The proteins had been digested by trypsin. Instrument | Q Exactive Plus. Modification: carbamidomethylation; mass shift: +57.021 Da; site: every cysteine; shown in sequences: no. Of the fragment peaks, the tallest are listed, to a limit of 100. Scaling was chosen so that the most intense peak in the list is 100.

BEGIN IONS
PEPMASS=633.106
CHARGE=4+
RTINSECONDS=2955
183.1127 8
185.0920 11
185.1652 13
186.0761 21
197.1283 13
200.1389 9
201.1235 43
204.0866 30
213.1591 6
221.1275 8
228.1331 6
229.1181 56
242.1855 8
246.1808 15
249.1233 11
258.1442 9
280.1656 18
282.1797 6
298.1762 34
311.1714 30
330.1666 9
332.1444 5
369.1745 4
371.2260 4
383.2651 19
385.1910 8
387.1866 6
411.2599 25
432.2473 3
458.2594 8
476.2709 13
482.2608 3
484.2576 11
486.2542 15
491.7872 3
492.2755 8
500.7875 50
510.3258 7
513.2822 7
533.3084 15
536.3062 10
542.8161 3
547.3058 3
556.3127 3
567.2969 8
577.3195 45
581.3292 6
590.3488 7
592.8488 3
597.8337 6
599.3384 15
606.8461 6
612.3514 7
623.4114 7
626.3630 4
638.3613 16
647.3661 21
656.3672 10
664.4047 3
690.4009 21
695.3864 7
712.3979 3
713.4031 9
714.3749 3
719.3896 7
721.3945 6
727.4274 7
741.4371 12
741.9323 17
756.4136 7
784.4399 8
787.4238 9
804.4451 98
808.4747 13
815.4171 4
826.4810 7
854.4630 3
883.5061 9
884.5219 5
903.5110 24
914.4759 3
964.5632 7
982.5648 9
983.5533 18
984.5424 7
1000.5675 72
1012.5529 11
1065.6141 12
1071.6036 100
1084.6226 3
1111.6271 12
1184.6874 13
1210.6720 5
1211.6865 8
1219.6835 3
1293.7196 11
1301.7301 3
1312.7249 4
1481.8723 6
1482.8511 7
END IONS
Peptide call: VETGVLKPGMVVTFAPVNLTTEVK
Chance of being right: 99%
Other candidates: nothing close
Modified residues: none
Elemental formula: C115H193N27O34S
Intensity explained: 65%
Bonds covered: 18 of 23
Fragment annotation: 1071.6036 y10, 804.4451 y7, 1000.5675 y9, 229.1181 b2, 500.7875 y9(2+), 577.3195 y5, 201.1235 a2, 311.1714 internal-PVN, 903.5110 y8, 690.4009 y6, 647.3661 b13-H2O(2+), 486.2542 b5, 599.3384 b6, 246.1808 y2, 185.1652 internal-VL-CO, 476.2709 y4, 197.1283 internal-PV, 1111.6271 b11, 484.2576 internal-PGMVV, 1293.7196 b13-H2O, 1012.5529 b10, 249.1233 internal-TF, 656.3672 b13(2+), 536.3062 y10(2+), 982.5648 y9-H2O, 200.1389 internal-NL-CO, 787.4238 y7-NH3, 258.1442 internal-TGV, 330.1666 b3, 492.2755 y9-NH3(2+), 221.1275 internal-TF-CO, 385.1910 internal-PGMV, 242.1855 internal-LK, 458.2594 y4-H2O, 756.4136 b15-H2O(2+), 727.4274 b7, 721.3945 b14-NH3(2+), 581.3292 b6-H2O, 387.1866 b4, 228.1331 internal-NL, 213.1591 internal-VL, 1210.6720 b12, 332.1444 internal-TTE, 369.1745 b4-H2O, 371.2260 internal-TGVL, 491.7872 y9-H2O(2+), 556.3127 b11(2+), 547.3058 b11-H2O(2+), 432.2473 b9-H2O(2+)